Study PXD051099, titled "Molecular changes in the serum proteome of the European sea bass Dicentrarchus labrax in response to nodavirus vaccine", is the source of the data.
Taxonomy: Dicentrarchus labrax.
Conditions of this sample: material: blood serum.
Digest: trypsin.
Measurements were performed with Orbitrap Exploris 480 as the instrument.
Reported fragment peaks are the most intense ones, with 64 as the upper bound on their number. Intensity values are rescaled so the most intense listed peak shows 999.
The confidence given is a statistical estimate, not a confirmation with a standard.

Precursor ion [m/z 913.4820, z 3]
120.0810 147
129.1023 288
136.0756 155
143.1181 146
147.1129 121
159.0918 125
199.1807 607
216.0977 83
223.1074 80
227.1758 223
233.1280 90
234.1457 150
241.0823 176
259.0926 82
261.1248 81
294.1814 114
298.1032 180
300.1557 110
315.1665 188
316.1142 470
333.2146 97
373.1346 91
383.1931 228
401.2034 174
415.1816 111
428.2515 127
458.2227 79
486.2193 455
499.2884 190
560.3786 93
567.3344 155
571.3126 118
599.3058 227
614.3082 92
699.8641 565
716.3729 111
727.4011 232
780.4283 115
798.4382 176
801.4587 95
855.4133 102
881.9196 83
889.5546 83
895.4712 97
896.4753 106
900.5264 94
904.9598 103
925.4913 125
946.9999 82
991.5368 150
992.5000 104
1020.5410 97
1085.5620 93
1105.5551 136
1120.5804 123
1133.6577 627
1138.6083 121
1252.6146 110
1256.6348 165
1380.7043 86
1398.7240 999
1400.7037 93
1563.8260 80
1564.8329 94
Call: LLGSQAEFSQLSN[+0.9840]TQPFTIDKVVSK - low, 40%; LLGSQAEFSQLSNTQ[+0.9840]PFTIDKVVSK - very low, 35%; LLGSQAEFSQ[+0.9840]LSNTQPFTIDKVVSK - very low, 10%
The doubt is over which residue is modified.
Protein match: Angiotensinogen (agt, A0A8C4E112)
Location: 384-408
Organism: Dicentrarchus labrax
Labelled peaks for the leading candidate: 147.11 [y_1]; 234.15 [y_2]; 333.21 [y_3]; 560.38 [y_5]; 1133.66 [y_10]; 567.33 [y_10^2]; 1564.83 [y_14]; 947.00 [y_17^2]; 1020.54 [y_18^2]; 1120.58 [y_20^2]; 1256.63 [y_23^2]; 227.18 [b_2]; 499.29 [b_5]; 129.10 [y_1-18]; 199.18 [a_2]; 120.08 [Imm-F]